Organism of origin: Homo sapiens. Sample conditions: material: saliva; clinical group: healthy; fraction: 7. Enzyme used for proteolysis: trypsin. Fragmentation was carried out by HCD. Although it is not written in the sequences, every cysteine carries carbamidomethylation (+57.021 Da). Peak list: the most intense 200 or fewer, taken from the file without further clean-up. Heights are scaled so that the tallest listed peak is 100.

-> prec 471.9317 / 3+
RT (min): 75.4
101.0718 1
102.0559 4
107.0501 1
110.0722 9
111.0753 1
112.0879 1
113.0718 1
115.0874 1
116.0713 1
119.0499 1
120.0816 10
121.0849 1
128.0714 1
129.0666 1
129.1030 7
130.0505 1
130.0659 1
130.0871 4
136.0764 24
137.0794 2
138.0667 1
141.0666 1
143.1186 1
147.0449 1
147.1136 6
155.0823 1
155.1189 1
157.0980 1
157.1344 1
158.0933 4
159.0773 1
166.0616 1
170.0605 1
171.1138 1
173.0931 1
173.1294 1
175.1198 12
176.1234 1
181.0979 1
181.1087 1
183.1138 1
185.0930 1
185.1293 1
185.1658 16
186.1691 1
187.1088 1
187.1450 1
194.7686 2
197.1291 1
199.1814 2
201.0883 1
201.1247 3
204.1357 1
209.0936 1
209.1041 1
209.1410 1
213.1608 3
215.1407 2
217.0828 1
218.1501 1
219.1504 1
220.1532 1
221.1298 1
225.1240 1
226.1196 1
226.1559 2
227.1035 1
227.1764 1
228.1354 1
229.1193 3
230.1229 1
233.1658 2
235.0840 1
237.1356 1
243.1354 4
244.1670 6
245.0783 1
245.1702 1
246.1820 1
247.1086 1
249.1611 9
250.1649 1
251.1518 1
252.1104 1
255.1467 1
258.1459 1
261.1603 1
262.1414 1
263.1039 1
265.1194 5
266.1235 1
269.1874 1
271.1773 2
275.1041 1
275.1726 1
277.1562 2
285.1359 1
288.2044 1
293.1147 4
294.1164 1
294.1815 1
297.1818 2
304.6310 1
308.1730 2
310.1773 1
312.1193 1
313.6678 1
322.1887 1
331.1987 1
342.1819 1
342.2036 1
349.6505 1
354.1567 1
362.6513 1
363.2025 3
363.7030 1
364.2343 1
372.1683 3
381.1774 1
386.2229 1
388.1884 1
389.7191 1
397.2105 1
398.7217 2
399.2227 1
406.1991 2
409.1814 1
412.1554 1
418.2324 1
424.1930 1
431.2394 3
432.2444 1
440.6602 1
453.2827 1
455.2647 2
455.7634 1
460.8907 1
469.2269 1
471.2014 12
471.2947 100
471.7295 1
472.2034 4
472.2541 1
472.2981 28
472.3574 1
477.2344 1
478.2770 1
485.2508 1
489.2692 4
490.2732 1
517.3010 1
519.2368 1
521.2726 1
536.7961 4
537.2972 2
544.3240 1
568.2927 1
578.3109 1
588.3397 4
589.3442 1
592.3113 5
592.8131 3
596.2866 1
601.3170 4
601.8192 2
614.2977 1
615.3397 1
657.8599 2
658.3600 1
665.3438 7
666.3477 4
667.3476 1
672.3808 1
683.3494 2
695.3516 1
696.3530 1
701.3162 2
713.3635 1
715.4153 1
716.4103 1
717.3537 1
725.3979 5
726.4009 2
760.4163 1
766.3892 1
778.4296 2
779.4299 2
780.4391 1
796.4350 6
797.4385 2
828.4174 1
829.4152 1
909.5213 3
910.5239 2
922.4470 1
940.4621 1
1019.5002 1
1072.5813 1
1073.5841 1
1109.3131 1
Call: VIQ[Deamidated]YLAHVASSPK 99%
Mods: deamidation on Q3
Molecular formula: C65H104N16O19
Error: +4.9 ppm
Matched intensity: 42%
Protein: Myosin-14 (MYH14, Q7Z406)
Location: 211-223
Protein's organism: Homo sapiens
Residues whose order the peaks leave open: none
Fragment ions: 147.11 -> y1, 244.17 -> y2, 331.20 -> y3, 418.23 -> y4, 489.27 -> y5, 588.34 -> y6, 725.40 -> y7, 363.20 -> y7++, 796.44 -> y8, 398.72 -> y8++, 909.52 -> y9, 455.26 -> y9++, 1072.58 -> y10, 536.80 -> y10++, 601.32 -> y11++, 657.86 -> y12++, 213.16 -> b2, 342.20 -> b3, 129.10 -> y1-H2O, 130.09 -> y1-NH3, 226.16 -> y2-H2O, 157.10 -> y3-H2O++, 778.43 -> y8-H2O, 389.72 -> y8-H2O++, 592.31 -> y11-H2O++, 185.17 -> a2, 141.07 -> int. AS-H2O, 143.12 -> int. VA-CO, 157.13 -> int. LA-CO, 159.08 -> int. AS, 171.11 -> int. VA, 181.11 -> int. AH-CO, 185.09 -> int. SP, 185.13 -> int. LA, 209.10 -> int. AH, 209.14 -> int. HV-CO, 215.14 -> int. IQ[Deamidated]-CO, 237.14 -> int. HV, 243.14 -> int. IQ[Deamidated], 249.16 -> int. YL-CO, 258.15 -> int. VAS, 265.12 -> int. Q[Deamidated]Y-CO, 277.16 -> int. YL, 293.11 -> int. Q[Deamidated]Y, 308.17 -> int. AHV, 322.19 -> int. LAH, 406.20 -> int. IQ[Deamidated]Y, 477.23 -> int. Q[Deamidated]YLA, 485.25 -> int. YLAH, 110.07 -> imm H, 136.08 -> imm Y, 111.08 -> imm H 13C, 137.08 -> imm Y 13C, 186.17 -> a2 13C, 245.17 -> y2 13C, 250.16 -> int. YL-CO 13C, 266.12 -> int. Q[Deamidated]Y-CO 13C, 294.12 -> int. Q[Deamidated]Y 13C, 363.70 -> y7++ 13C, 399.22 -> y8++ 13C, 455.76 -> y9++ 13C, 490.27 -> y5 13C, 537.30 -> y10++ 13C, 589.34 -> y6 13C, 592.81 -> y11-H2O++ 13C, 601.82 -> y11++ 13C, 658.36 -> y12++ 13C, 726.40 -> y7 13C, 779.43 -> y8-H2O 13C, 780.44 -> y8-H2O 13C2, 797.44 -> y8 13C, 910.52 -> y9 13C, 1073.58 -> y10 13C